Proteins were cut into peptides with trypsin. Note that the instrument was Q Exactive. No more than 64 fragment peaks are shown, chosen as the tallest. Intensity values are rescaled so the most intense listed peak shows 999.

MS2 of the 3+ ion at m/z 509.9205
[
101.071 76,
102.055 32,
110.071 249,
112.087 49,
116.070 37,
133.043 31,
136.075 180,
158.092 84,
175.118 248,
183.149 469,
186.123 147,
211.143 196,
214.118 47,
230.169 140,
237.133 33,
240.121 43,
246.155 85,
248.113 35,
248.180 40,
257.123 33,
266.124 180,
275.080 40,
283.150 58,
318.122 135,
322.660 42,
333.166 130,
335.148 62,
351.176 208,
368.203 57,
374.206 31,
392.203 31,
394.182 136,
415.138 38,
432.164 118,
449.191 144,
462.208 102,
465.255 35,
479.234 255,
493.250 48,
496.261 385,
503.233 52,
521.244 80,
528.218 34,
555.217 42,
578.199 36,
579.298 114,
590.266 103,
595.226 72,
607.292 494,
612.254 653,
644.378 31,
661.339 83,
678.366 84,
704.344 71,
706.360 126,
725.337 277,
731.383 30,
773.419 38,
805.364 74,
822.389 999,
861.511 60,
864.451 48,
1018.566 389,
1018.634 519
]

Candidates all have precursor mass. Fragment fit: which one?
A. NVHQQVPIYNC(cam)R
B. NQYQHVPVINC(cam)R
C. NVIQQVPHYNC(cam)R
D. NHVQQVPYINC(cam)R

It is A, NVHQQVPIYNC(cam)R.

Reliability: high, 99%
What each peak is:
imm. Q	101.071
imm. H	110.071
imm. R-NH3	112.087
imm. C(cam)	133.043
imm. Y	136.075
y1-NH3	158.092
y1	175.118
internal PI-CO	183.149
a2	186.123
internal PI	211.143
b2	214.118
internal VH	237.133
b4++	240.121
internal QQ	257.123
internal HQ	266.124
internal NC(cam)	275.080
y2-NH3	318.122
b3-H2O	333.166
y2	335.148
b3	351.176
internal PIY	374.206
internal HQQ	394.182
y3-NH3	432.164
y3	449.191
b4-NH3	462.208
b4	479.234
internal VHQQ	493.250
a5	579.298
b5-NH3	590.266
y4-NH3	595.226
b5	607.292
y4	612.254
a6	678.366
b6	706.360
y5	725.337
y6-NH3	805.364
y6	822.389